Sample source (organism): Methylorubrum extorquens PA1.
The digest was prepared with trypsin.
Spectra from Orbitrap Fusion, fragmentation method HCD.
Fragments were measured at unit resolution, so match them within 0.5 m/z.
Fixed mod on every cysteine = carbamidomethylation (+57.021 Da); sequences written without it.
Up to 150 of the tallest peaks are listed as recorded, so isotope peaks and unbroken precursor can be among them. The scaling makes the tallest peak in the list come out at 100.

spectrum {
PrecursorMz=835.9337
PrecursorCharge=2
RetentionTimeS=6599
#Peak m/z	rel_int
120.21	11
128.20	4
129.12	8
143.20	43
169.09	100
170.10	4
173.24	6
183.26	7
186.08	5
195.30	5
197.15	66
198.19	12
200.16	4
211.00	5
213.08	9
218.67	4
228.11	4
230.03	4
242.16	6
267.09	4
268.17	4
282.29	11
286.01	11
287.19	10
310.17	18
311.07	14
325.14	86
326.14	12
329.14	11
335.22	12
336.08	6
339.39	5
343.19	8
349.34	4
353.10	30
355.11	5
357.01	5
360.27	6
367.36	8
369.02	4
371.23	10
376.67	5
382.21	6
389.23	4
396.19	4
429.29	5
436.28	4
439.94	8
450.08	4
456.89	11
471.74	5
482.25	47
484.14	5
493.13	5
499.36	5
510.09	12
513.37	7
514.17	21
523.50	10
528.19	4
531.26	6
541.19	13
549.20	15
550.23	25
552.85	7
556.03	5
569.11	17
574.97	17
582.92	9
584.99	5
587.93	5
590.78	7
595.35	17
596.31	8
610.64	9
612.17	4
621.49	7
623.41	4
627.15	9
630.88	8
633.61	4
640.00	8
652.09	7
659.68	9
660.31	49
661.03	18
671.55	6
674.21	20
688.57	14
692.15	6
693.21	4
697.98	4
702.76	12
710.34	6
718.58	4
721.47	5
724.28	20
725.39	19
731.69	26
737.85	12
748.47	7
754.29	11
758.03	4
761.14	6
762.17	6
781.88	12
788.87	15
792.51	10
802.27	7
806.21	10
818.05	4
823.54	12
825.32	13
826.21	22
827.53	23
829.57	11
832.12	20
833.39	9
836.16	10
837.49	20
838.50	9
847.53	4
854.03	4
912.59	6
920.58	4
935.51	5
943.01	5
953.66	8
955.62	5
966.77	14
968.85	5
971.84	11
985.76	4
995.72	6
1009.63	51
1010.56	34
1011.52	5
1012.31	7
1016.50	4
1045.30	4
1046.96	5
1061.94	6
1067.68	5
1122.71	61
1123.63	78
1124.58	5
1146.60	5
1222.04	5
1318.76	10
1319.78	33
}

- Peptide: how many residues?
  The peptide has 15 residues.

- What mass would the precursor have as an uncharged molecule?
  The neutral mass is 1669.853 Da, from (m/z − 1.00728) × 2.

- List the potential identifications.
  (-17.03)-QAGIPVIGDIEIFCR (confident)

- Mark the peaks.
  y3 at 482.25; y4 at 595.35; y5 at 724.28; y8 at 1009.63; y9 at 1122.71; y11 at 1318.76; y11^2+ at 660.31; b2 at 183.26; b4 at 353.10; b6 at 549.20; y7-17 at 935.51; b6-18 at 531.26; b13-17 at 1319.78; a4 at 325.14; y2 or b4-18 at 335.22; imm F at 120.21; y4 iso1 at 596.31; y8 iso1 at 1010.56

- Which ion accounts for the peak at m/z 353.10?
  The signal at m/z 353.10 corresponds to b4, namely the first 4 residues (QAGI), charge 1+.

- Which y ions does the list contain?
  y3, y4, y5, y8, y9 and y11.

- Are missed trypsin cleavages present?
  No missed sites.

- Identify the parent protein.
  UDP-N-acetylmuramoylalanine--D-glutamate ligase (murD, A0AAX3WEQ3), residues 91 to 105.